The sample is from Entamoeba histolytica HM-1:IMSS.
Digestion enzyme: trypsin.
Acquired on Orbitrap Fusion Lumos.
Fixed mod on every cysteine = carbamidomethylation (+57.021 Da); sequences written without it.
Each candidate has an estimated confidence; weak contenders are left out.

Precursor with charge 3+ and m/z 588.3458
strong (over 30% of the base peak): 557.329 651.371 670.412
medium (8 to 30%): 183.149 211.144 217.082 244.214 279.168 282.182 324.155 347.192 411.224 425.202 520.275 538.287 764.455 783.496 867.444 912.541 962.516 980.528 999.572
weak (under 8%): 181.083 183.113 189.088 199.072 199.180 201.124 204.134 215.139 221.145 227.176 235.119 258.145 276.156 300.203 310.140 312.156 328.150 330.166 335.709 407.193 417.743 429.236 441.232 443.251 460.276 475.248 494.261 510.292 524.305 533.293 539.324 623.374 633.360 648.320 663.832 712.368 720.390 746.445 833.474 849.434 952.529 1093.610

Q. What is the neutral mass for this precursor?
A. 1762.016 Da, calculated as (m/z − 1.00728) × 3.

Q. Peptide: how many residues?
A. Residues: 16.

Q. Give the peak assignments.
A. 276.156 (y2) | 347.192 (y3) | 460.276 (y4) | 557.329 (y5) | 279.168 (y5++) | 670.412 (y6) | 335.709 (y6++) | 783.496 (y7) | 912.541 (y8) | 999.572 (y9) | 211.144 (b2) | 538.287 (b5) | 651.371 (b6) | 764.455 (b7) | 980.528 (b9) | 1093.610 (b10) | 258.145 (y2-H2O) | 330.166 (y3-NH3) | 443.251 (y4-NH3) | 539.324 (y5-H2O) | 520.275 (b5-H2O) | 633.360 (b6-H2O) | 746.445 (b7-H2O) | 833.474 (b8-H2O) | 962.516 (b9-H2O) | 183.149 (a2) | 510.292 (a5) | 623.374 (a6) | 952.529 (a9) | 183.113 (internal IS-H2O) | 189.088 (internal SE-CO) | 199.072 (internal SE-H2O) | 199.180 (internal II-CO) | 201.124 (internal IS) | 215.139 (internal TI) | 217.082 (internal SE) | 227.176 (internal II) | 282.182 (internal PLA) | 310.140 (internal PET-H2O) | 324.155 (internal PPE) | 328.150 (internal PET) | 411.224 (internal PLAE) | 425.202 (internal PPET) | 441.232 (internal PETI)

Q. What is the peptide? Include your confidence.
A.
* IPPETIISEILPLAEK (prob. 0.99)

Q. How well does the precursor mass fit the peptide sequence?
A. The theoretical m/z is 588.3449, which gives an error of +1.6 ppm.

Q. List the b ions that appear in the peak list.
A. b2, b5, b6, b7, b9 and b10.

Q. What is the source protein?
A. HEAT repeat domain containing protein (EHI_124870, C4M981), residues 277 to 292.